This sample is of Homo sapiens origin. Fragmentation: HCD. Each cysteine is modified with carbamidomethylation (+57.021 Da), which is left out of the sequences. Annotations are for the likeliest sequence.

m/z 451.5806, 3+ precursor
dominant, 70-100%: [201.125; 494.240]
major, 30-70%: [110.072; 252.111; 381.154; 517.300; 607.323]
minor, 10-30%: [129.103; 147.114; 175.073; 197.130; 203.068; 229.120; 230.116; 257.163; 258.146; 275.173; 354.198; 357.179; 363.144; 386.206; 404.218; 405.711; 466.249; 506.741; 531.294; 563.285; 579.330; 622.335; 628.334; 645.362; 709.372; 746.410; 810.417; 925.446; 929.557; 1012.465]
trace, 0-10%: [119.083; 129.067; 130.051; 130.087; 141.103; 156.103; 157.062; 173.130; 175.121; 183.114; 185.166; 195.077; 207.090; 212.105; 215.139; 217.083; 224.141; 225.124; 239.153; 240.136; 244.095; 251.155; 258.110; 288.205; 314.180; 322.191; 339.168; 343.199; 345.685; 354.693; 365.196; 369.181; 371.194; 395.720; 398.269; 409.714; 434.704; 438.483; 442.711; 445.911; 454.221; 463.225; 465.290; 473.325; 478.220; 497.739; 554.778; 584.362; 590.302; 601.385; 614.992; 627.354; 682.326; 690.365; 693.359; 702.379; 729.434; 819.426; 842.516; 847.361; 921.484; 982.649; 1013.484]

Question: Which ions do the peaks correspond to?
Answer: 147.114 (y1+) | 275.173 (y2+) | 404.218 (y3+) | 517.300 (y4+) | 645.362 (y5+) | 746.410 (y6+) | 252.111 (b2+) | 381.154 (b3+) | 494.240 (b4+) | 607.323 (b5+) | 354.693 (b6++) | 129.103 (y1-H2O+) | 130.087 (y1-NH3+) | 257.163 (y2-H2O+) | 258.146 (y2-NH3+) | 386.206 (y3-H2O+) | 627.354 (y5-H2O+) | 628.334 (y5-NH3+) | 314.180 (y5-H2O++) | 365.196 (y6-NH3++) | 363.144 (b3-H2O+) | 590.302 (b5-NH3+) | 690.365 (b6-H2O+) | 345.685 (b6-H2O++) | 409.714 (b7-H2O++) | 579.330 (a5+) | 197.130 (int(LT-H2O)) | 212.105 (int(TQ-H2O)) | 215.139 (int(LT)) | 230.116 (int(TQ)) | 244.095 (int(NE)) | 258.110 (int(EQ)) | 339.168 (int(NEL-H2O)) | 343.199 (int(LTQ)) | 357.179 (int(NEL)) | 371.194 (int(QLE)) | 110.072 (Imm-H)

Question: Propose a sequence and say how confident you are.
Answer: HNELLTQLEQK (confidence 99%)

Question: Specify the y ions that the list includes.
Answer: y1, y2, y3, y4, y5 and y6.

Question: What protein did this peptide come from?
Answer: BAR/IMD domain-containing adapter protein 2 (BAIAP2, Q9UQB8), residues 98 to 108.